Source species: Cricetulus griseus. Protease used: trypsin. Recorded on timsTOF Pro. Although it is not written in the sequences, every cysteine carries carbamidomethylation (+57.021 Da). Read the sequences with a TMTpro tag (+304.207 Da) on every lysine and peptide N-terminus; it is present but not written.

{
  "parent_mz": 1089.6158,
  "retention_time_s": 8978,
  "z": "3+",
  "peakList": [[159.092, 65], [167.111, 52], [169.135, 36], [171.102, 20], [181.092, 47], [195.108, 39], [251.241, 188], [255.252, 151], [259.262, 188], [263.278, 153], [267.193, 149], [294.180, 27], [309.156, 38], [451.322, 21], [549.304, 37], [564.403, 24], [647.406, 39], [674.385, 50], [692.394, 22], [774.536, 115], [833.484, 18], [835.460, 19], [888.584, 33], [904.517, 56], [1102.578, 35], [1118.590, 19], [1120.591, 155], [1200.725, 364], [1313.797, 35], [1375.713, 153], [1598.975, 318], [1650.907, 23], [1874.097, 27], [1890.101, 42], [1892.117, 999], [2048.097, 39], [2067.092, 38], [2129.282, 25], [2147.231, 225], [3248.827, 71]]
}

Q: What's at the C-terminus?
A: Lysine (K).

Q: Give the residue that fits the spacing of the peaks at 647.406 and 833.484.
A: Here the gap is 186.078, a match for tryptophan (W) with its residue mass of 186.079.

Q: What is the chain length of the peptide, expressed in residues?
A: 25 residues in total.

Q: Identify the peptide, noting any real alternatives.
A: TQLWASEPGTPPVPTSLPSQNPILK (prob. 99%)

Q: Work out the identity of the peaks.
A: 451.322: y1, 564.403: y2, 774.536: y4, 888.584: y5, 1200.725: y8, 1313.797: y9, 1892.117: y15, 2147.231: y18, 647.406: b3, 833.484: b4, 904.517: b5, 1120.591: b7, 1375.713: b10, 2067.092: b17, 1874.097: y15-18, 1102.578: b7-18, 294.180: int(PPV), 549.304: int(PGTPPV), 159.092: imm. W